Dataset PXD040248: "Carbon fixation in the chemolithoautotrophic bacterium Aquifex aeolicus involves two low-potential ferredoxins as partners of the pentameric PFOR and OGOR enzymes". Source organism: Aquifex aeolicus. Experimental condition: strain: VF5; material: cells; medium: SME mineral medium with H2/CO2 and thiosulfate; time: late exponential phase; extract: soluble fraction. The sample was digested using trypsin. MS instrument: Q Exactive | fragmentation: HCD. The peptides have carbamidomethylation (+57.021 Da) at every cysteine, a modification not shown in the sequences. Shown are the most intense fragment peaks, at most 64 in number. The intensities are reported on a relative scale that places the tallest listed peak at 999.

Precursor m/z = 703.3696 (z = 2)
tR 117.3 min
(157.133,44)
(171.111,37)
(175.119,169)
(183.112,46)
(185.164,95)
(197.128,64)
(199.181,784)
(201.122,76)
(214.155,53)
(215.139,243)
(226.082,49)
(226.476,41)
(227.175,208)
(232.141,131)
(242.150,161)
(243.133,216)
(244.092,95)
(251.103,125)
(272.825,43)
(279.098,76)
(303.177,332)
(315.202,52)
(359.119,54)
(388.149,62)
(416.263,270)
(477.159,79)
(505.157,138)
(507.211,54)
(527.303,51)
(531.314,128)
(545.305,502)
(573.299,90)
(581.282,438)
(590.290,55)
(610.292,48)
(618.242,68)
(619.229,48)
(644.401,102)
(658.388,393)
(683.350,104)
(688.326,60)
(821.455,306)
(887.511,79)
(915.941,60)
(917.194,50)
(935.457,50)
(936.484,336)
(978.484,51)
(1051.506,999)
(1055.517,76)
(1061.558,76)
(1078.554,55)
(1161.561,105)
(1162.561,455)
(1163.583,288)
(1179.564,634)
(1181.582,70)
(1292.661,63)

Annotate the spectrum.
175.119 -> y1 | 232.141 -> y2 | 303.177 -> y3 | 416.263 -> y4 | 545.305 -> y5 | 658.388 -> y6 | 821.455 -> y7 | 936.484 -> y8 | 1051.506 -> y9 | 1179.564 -> y10 | 590.290 -> y10^2 | 1292.661 -> y11 | 227.175 -> b2 | 1161.561 -> y10-H2O | 581.282 -> y10-H2O^2 | 199.181 -> a2 | 214.155 -> internal LQ-CO | 215.139 -> internal LE-CO | 242.150 -> internal LQ | 243.133 -> internal LE | 244.092 -> internal QD | 251.103 -> internal DY-CO | 279.098 -> internal DY | 359.119 -> internal QDD | 507.211 -> internal DDYL

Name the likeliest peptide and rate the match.
LLQDDYLEIAGR
Match confidence: 99%